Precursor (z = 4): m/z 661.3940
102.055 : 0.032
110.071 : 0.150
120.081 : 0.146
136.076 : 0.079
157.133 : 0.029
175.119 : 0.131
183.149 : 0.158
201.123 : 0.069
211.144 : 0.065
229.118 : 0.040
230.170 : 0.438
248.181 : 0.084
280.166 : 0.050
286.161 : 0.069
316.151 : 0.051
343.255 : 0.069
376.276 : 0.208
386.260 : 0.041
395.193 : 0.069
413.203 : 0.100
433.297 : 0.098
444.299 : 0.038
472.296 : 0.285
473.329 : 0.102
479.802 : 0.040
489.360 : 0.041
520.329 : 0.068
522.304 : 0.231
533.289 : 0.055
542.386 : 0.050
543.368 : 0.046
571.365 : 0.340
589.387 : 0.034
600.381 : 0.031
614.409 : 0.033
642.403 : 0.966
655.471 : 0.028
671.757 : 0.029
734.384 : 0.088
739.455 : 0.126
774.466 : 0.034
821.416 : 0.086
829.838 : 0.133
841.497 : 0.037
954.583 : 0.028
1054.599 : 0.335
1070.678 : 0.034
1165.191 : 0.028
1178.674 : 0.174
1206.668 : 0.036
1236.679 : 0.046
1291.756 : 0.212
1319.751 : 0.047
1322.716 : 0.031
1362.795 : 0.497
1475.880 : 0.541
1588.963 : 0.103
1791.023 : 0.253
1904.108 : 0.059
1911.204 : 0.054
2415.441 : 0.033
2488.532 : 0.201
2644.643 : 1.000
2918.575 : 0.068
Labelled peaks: 175.119 is y_1, 522.304 is y_4, 734.384 is y_6, 821.416 is y_7, 1178.674 is y_8, 1291.756 is y_9, 1362.795 is y_10, 1475.880 is y_11, 1588.963 is y_12, 1791.023 is y_14, 1904.108 is y_15, 343.255 is b_1, 472.296 is b_2, 571.365 is b_3, 642.403 is b_4, 739.455 is b_5, 1054.599 is b_8, 444.299 is a_2, 543.368 is a_3, 614.409 is a_4, 183.149 is internal-PI-CO, 201.123 is internal-IS, 211.144 is internal-PI, 229.118 is internal-EV, 316.151 is internal-ISD, 413.203 is internal-PISD, 542.386 is internal-AIK(+229.16), 655.471 is internal-IAIK(+229.16), 102.055 is Imm-E, 120.081 is Imm-F, 230.170 is intact tag
Proposed sequence: (+229.16)-LEVAPISDIIAIK(+229.16)SPDTFVR (confidence 99%)
Elemental formula: C116[13C]8H206N26[15N]2O34 | Theoretical neutral mass: 2641.5460 Da | Error: +0.3 ppm | Matched intensity: 65% | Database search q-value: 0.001 | Source protein: Electron transfer flavoprotein subunit alpha, mitochondrial (ETFA, P13804) | Residues: 127-146 | Observed mass: 2641.547 Da | Order taken from the database: S7-D8, P15-D16, T17-V19

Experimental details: Species sampled: Homo sapiens. The digesting enzyme was trypsin. Run on Q Exactive HF-X. Fragment m/z values are singly charged equivalents where a charge could be assigned, and as recorded otherwise.